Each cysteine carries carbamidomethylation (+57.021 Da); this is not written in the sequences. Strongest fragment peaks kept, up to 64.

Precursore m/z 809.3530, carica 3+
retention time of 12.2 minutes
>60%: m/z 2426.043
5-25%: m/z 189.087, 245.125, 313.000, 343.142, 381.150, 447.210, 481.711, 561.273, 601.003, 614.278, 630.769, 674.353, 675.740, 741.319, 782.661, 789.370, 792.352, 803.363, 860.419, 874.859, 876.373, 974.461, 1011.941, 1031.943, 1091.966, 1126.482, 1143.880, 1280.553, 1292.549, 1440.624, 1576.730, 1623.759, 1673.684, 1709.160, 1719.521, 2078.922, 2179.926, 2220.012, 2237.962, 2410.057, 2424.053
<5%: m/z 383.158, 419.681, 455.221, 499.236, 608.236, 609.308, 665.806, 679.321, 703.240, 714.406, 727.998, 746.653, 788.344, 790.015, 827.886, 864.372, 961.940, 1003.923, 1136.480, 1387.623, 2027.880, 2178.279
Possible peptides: {"STGTGGGFANHFCTGNADLNNASR": "high"}
Modified residues: only the fixed ones
Molecular formula: C98H148N34O37S
Calculated monoisotopic mass: 2425.0465 Da
Error: -3.9 ppm
Matched intensity: 44%
Bond coverage: 9 of 23
Organism: Halobacterium salinarum
Annotation:
m/z 189.087: b2
m/z 245.125: y2-NH3
m/z 561.273: y5
m/z 674.353: y6
m/z 789.370: y7
m/z 803.363: p-H2O+++
m/z 860.419: y8
m/z 974.461: y9
m/z 1011.941: y19++
m/z 1031.943: y20-NH3++
m/z 1126.482: b23++
m/z 1292.549: y12
m/z 1673.684: y15-NH3
m/z 2237.962: y22
m/z 2426.043: p

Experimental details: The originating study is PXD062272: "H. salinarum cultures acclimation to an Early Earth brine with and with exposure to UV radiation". The sample was taken from Halobacterium salinarum NRC-1. Recorded for this sample: strain: NRC-1; material: cell envelope extract; extract: cell envelope proteins, tryptic digest. Digestion protease: trypsin. Tandem mass spectra were obtained on maXis.